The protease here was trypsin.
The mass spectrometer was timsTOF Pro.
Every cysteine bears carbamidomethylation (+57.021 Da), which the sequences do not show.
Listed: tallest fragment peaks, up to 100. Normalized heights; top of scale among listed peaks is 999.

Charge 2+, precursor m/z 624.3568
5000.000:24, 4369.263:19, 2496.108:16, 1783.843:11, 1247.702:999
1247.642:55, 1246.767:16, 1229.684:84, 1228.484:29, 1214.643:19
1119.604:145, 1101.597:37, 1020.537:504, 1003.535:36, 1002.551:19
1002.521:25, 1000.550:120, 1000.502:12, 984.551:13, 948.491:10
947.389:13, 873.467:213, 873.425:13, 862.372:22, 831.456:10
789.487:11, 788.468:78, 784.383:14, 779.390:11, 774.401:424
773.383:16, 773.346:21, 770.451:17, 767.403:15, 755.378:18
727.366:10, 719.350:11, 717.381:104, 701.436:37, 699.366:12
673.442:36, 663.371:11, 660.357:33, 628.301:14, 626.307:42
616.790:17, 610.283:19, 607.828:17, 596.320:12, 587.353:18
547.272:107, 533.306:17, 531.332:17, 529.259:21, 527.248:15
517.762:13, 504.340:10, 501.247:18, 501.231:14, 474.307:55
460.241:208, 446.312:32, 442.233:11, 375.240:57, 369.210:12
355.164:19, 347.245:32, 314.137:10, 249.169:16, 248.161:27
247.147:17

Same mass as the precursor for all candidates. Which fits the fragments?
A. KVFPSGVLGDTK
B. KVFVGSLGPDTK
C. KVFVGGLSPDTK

KVFVGGLSPDTK (C). Compare the matched b and y ions: 7 for A, 13 for B and 16 for C.

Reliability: confident, 99%
Marked peaks: y2 at 248.16, int PDT at 314.14, a3 at 347.25, b3 at 375.24, y4-H2O at 442.23, a4 at 446.31, y4 at 460.24, b4 at 474.31, y5-H2O at 529.26, b5 at 531.33, y5 at 547.27, y6 at 660.36, a7 at 673.44, y7-H2O at 699.37, b7 at 701.44, y7 at 717.38, b8-H2O at 770.45, y8 at 774.40, b8 at 788.47, y9 at 873.47, b10 at 1000.55, y10-H2O at 1002.52, y10 at 1020.54, b11 at 1101.60, y11 at 1119.60, prec at 1247.70